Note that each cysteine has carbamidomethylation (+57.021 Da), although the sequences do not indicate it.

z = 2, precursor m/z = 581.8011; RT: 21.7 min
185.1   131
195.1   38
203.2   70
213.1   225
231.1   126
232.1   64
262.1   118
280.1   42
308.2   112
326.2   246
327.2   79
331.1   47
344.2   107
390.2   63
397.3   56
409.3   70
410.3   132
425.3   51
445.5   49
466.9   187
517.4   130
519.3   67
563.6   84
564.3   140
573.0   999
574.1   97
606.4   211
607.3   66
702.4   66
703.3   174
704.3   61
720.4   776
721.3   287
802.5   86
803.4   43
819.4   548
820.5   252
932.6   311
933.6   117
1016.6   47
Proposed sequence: ETLVNSEKDK (99%)
Molecular formula: C48H83N13O20
Precursor error: -0.1 ppm
Bond coverage: 8 of 9
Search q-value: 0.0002
Precursor neutral mass: 1161.588 Da
Residues the ladder does not order: D9-K10
Peaks accounted for:
262.1	y2
390.2	y3
519.3	y4
606.4	y5
720.4	y6
819.4	y7
410.3	y7++
932.6	y8
466.9	y8++
517.4	y9++
231.1	b2
344.2	b3
702.4	y6-H2O
703.3	y6-NH3
802.5	y7-NH3
213.1	b2-H2O
326.2	b3-H2O
425.3	b4-H2O
203.2	a2
573.0	precursor-H2O++
607.3	y5 13C
704.3	y6-NH3 13C
721.3	y6 13C
803.4	y7-NH3 13C
820.5	y7 13C
933.6	y8 13C

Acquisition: The sample: organism: enrichment culture (Acetobacterium wieringae and Comamonas sp.); material: cells; medium: H2/bicarbonate minimal medium; treatment: isoprene; time: 10 days. Digested with trypsin. Data were collected with HCD fragmentation on Orbitrap Fusion Lumos. Low-resolution MS/MS; allow 0.5 m/z on fragment masses.